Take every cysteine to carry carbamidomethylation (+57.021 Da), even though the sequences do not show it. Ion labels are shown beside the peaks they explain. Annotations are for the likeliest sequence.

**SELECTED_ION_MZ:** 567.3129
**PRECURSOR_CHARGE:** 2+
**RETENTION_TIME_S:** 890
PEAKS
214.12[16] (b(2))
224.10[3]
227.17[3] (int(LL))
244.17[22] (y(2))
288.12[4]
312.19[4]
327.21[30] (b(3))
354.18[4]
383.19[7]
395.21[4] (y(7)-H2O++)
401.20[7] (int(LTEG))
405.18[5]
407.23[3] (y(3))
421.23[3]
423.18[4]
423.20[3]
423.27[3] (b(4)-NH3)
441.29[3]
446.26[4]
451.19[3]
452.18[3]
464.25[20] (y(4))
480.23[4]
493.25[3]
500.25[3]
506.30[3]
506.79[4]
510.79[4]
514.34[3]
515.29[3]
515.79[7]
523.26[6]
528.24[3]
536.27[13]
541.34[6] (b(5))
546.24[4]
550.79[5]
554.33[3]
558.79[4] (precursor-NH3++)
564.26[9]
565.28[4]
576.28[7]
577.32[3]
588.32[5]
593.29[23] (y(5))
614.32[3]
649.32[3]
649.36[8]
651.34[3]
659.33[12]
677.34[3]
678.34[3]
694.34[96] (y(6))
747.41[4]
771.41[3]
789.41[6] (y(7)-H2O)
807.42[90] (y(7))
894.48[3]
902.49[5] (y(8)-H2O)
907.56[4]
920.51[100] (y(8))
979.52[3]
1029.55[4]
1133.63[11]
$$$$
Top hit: NVLLTEGYPK
Probability correct: 0.99
Elemental formula: C52H84N12O16; Protein's organism: Saccharomyces cerevisiae; Stretches of unproven order: N1-V2, P9-K10

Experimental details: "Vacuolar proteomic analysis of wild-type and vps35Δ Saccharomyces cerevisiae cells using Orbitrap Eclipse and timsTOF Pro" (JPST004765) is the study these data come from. The sample originates from Saccharomyces cerevisiae. Recorded for this sample: strain: BY4741; material: isolated vacuoles; genotype: wild type; time: stationary phase. Proteolysis: trypsin.